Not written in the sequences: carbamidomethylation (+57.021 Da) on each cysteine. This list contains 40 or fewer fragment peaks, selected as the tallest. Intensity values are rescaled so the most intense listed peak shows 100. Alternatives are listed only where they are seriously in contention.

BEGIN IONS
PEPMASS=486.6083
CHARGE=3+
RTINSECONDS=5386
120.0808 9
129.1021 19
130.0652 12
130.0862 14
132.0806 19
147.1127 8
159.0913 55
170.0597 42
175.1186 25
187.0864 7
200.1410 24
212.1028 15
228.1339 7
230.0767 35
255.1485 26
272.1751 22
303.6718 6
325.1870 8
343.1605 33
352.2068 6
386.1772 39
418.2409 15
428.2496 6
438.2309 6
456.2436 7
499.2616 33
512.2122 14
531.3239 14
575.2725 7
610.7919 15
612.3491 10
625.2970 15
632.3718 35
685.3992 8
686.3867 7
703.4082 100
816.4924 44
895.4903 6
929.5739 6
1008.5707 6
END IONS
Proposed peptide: WLDNLIATIKDR
Estimated confidence: very strong, 99%
PTMs: none
Formula: C66H108N18O19
Share of listed intensity explained: 60%
Bond coverage: 7 of 11
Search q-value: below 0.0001
Protein: DegV family protein (IGS65_005035, A0AAX1JZH6)
Location: 212-223
Taxon: Streptococcus mutans
Measured neutral mass: 1456.803 Da
Order not fixed by the main ion series: W1-N4, K10-D11
Ion assignments: {"159.0913": "immonium W", "175.1186": "y1", "200.1410": "int. NL-CO", "228.1339": "int. NL", "230.0767": "int. DN", "272.1751": "a2", "343.1605": "int. LDN", "352.2068": "y6 2+", "418.2409": "y3", "456.2436": "int. LDNL", "512.2122": "b4-NH3", "531.3239": "y4", "625.2970": "b5-NH3", "632.3718": "y5", "685.3992": "y6-H2O", "686.3867": "y6-NH3", "703.4082": "y6", "816.4924": "y7", "929.5739": "y8"}
Another precursor seems to contribute: RNDLIPNLLETVKGYAK, charge 4, m/z 486.78; its peaks: y1 147.1127, b3 386.1772, y4 438.2309, b4 499.2616, b5 612.3491, y8 895.4903, y9 1008.5707

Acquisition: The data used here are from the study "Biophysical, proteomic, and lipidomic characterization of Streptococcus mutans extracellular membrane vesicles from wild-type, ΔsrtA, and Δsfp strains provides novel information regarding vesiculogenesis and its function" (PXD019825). Organism: Streptococcus mutans serotype C. Recorded for this sample: material: cytoplasmic membrane; medium: Terleckyj defined medium; genotype: wild type. Proteins were digested with trypsin. Spectra from Q Exactive HF.